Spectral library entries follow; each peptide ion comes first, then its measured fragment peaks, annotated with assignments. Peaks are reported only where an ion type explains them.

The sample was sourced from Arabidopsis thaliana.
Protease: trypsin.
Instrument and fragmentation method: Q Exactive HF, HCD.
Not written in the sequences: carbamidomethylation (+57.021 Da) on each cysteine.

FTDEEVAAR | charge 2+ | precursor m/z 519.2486
120.081 = 1.000 = immonium F
789.374 = 0.955 = y7+
221.128 = 0.521 = a2+
890.423 = 0.381 = y8+
674.346 = 0.289 = y6+
545.305 = 0.278 = y5+
416.262 = 0.240 = y4+
249.124 = 0.234 = b2+
317.194 = 0.188 = y3+
175.119 = 0.095 = y1+
346.138 = 0.085 = b3-H2O+
217.083 = 0.076 = internal-TD
231.114 = 0.071 = b2-H2O+
245.076 = 0.062 = internal-DE
246.156 = 0.052 = y2+
656.339 = 0.043 = y6-H2O+
771.369 = 0.043 = y7-H2O+
364.150 = 0.040 = b3+
510.241 = 0.025 = precursor-H2O++
374.121 = 0.024 = internal-DEE
872.405 = 0.018 = y8-H2O+
445.715 = 0.016 = y8++
102.055 = 0.016 = immonium E
229.130 = 0.014 = y2-NH3+
527.290 = 0.014 = y5-H2O+
158.094 = 0.012 = y1-NH3+
356.110 = 0.011 = internal-DEE-H2O
227.064 = 0.010 = internal-DE-H2O
Posterior probability: 99%